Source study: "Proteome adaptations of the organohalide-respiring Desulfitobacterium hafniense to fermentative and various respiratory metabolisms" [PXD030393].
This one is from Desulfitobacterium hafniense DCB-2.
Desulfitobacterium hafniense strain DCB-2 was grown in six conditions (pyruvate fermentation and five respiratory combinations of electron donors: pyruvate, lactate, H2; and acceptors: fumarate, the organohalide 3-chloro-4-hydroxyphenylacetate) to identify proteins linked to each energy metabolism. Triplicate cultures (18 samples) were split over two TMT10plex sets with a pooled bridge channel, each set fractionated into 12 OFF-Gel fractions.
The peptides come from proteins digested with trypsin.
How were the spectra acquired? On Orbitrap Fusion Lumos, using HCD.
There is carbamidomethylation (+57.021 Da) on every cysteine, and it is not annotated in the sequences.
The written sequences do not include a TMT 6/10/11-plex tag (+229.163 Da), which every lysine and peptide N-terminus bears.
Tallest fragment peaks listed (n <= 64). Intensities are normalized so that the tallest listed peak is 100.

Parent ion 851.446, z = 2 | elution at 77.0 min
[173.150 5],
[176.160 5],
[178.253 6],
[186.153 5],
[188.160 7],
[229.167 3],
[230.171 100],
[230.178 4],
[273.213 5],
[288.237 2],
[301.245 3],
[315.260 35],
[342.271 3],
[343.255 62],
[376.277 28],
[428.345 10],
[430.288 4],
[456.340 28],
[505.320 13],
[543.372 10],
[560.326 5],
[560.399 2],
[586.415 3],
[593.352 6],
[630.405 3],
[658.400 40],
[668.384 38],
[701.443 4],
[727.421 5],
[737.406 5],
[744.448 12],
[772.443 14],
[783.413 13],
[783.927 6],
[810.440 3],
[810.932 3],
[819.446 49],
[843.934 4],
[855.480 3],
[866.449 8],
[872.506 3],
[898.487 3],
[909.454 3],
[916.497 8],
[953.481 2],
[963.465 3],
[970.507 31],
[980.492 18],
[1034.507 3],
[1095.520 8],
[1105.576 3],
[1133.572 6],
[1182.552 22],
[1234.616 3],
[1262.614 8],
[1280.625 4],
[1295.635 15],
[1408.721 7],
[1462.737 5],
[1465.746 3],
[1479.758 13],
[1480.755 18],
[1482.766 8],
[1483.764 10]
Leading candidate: LISDNM[+15.9949]DYEK, probability 99%
Modified residues: oxidation on M6; Formula: C68[13C]8H122N14[15N]2O25S; Monoisotopic mass: 1700.8697 Da; Backbone bonds with an ion: 9 of 9; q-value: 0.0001; Source protein: ATP synthase subunit a (atpB, B8FZ40); Position in protein: 62-71; Organism: Desulfitobacterium hafniense; Neutral mass: 1700.877 Da
Fragment ions: y1 at 376.28, y2 at 505.32, y3 at 668.38, y4 at 783.41, b1 at 343.26, b2 at 456.34, b3 at 543.37, b4 at 658.40, b5 at 772.44, b7 at 1034.51, y5-CH4SO at 866.45, y6-CH4SO at 980.49, y7-CH4SO at 1095.52, y8-CH4SO at 1182.55, y9-CH4SO at 1295.64, b6-CH4SO at 855.48, b7-CH4SO at 970.51, b8-CH4SO at 1133.57, b9-CH4SO at 1262.61, a1 at 315.26, a2 at 428.35, a4 at 630.41, a5 at 744.45, precursor-CH4SO^2 at 819.45, intact tag at 230.17